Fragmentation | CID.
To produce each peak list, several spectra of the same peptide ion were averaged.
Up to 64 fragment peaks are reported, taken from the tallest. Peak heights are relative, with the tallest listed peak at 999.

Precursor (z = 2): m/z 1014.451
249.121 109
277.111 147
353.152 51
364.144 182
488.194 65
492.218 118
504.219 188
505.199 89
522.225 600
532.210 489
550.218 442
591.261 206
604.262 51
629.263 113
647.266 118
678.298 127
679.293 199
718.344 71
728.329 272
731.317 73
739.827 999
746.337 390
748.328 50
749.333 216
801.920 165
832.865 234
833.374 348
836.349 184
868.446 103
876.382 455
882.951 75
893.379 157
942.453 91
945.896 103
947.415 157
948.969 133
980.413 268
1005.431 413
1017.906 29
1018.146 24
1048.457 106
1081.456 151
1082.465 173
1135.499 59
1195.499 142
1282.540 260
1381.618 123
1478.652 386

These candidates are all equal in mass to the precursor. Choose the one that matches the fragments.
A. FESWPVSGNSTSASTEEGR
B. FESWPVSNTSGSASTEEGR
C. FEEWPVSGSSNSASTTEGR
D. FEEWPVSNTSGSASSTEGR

FESWPVSNTSGSASTEEGR, labeled B. Matched b and y ions stand at 17 for A, 23 for B, 2 for C and 2 for D.

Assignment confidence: 99%
Assigned peaks:
y5	591.261
y6	678.298
y7	749.333
y8	836.349
y9	893.379
y10	980.413
y11	1081.456
y12	1195.499
y13	1282.540
y14	1381.618
y15	1478.652
y15(2+)	739.827
y16(2+)	832.865
y17(2+)	876.382
b2	277.111
b3	364.144
b4	550.218
b5	647.266
b6	746.337
b7	833.374
b8	947.415
b9	1048.457
b10	1135.499
y7-18	731.317
b4-18	532.210
b5-18	629.263
b6-18	728.329
a2	249.121
a4	522.225
a6	718.344
prec-18(2+)	1005.431
y11 iso1	1082.465